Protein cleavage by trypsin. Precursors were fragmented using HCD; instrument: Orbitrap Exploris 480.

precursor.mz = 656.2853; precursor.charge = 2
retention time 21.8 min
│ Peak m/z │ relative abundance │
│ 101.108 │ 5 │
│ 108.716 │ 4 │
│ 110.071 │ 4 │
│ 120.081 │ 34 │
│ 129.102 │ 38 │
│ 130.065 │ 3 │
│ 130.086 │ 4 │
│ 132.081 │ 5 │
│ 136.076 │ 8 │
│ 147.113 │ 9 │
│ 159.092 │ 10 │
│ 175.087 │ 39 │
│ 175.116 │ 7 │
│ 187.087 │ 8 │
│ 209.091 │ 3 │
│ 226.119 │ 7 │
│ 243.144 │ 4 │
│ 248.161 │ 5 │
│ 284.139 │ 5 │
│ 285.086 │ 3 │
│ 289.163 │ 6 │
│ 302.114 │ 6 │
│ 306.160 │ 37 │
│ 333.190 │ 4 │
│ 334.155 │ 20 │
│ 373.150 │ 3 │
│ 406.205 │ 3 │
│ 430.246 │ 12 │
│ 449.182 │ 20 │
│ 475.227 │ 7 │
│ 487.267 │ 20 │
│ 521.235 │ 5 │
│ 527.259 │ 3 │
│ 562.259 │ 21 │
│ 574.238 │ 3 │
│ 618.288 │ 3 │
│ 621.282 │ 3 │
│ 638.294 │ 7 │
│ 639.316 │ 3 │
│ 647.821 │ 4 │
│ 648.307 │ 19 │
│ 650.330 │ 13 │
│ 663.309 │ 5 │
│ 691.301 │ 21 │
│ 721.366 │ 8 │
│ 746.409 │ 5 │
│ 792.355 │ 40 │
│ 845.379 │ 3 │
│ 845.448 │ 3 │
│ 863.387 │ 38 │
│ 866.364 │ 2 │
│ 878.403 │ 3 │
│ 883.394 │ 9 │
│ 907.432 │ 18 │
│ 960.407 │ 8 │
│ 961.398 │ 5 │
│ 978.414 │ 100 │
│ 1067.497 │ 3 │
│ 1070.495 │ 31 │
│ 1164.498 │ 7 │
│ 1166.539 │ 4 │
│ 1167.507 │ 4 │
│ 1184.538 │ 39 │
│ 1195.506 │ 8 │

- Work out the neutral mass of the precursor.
  From (m/z − 1.00728) × 2 we get 1310.556 Da.

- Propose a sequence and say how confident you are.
    FWDATESGENR (confident)

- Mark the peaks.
  175.116 = y1, 289.163 = y2, 475.227 = y4, 562.259 = y5, 691.301 = y6, 792.355 = y7, 863.387 = y8, 978.414 = y9, 1164.498 = y10, 334.155 = b2, 449.182 = b3, 845.379 = y8-18, 960.407 = y9-18, 961.398 = y9-17, 574.238 = y10-17(2+), 306.160 = a2, 302.114 = WD internal, 373.150 = WDA internal, 120.081 = imm F, 159.092 = imm W

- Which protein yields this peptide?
  Uncharacterized protein (Celly_2287, F0RGB6, Cellulophaga lytica), residues 234 to 244.